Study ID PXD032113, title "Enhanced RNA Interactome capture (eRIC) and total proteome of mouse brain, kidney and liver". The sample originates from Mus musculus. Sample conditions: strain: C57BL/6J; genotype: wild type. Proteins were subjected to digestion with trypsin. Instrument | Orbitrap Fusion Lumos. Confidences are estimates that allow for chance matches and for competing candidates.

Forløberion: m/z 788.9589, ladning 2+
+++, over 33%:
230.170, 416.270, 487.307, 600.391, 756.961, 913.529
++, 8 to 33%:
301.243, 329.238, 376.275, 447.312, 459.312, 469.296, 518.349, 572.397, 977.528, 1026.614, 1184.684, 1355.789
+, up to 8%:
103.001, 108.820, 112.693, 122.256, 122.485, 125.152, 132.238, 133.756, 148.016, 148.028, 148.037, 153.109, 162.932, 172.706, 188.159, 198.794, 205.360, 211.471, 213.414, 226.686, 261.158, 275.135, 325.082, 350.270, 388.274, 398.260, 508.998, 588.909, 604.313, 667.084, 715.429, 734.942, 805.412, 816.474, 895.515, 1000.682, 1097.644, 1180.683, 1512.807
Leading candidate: [+229.1629]-VSAIPTNM[+15.9949]AAK[+229.1629]
Chance of being right: 99%
Other contenders: none
Theoretical neutral mass: 1575.9060 Da; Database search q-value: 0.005; Organism: Mus musculus; Observed mass: 1575.903 Da; Order taken from the database: P5-M8
What each peak is: 230.170 cleaved tag | 301.243 a1 | 329.238 b1 | 376.275 y1 | 388.274 a2 | 398.260 b2-H2O | 416.270 b2 | 447.312 y2 | 459.312 a3 | 469.296 b3-H2O | 487.307 b3 | 518.349 y3 | 572.397 a4 | 600.391 b4 | 715.429 y5-CH4SO | 756.961 parent-CH4SO 2+ | 816.474 y6-CH4SO | 895.515 b7-NH3 | 913.529 y7-CH4SO | 977.528 y7 | 1026.614 y8-CH4SO | 1097.644 y9-CH4SO | 1184.684 y10-CH4SO